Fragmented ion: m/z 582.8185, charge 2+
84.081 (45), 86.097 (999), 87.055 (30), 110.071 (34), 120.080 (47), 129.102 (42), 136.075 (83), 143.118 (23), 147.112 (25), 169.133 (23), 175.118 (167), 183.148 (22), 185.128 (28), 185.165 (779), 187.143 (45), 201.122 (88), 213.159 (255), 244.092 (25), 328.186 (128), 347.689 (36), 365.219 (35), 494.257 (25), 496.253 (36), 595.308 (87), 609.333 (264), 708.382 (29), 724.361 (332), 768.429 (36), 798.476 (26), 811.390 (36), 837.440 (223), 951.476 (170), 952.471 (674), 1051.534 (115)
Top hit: IVDIDGLTYR
Confidence: almost certain
Other candidates: none
Modified residues: none
Calculated monoisotopic mass: 1163.6186 Da
Error: +3.3 ppm
Explained intensity: 82%
Bond coverage: 6 of 9
Taxon: Amycolatopsis mediterranei
Neutral mass: 1163.622 Da
Residues whose order the peaks leave open: G6-Y9
Fragment matches:
m/z 86.097: immonium L/I
m/z 185.165: a2+
m/z 952.471: y8+
m/z 724.361: y6+
m/z 609.333: y5+
m/z 213.159: b2+
m/z 837.440: y7+
m/z 175.118: y1+
m/z 328.186: b3+
m/z 1051.534: y9+
m/z 595.308: b6-H2O+
m/z 136.075: immonium Y

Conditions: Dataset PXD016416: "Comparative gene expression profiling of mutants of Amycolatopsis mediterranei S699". The sample is from Amycolatopsis mediterranei S699. Proteome profiling compares wild type Amycolatopsis mediterranei S699 with the mutant DCO#34, which produces 24-desmethylrifamycin B, at 42 h and 96 h of growth to study how rifamycin and its analog are made. A strain that does not produce the analog serves as negative control. Digestion of the proteins employed trypsin. The instrument used was Q Exactive.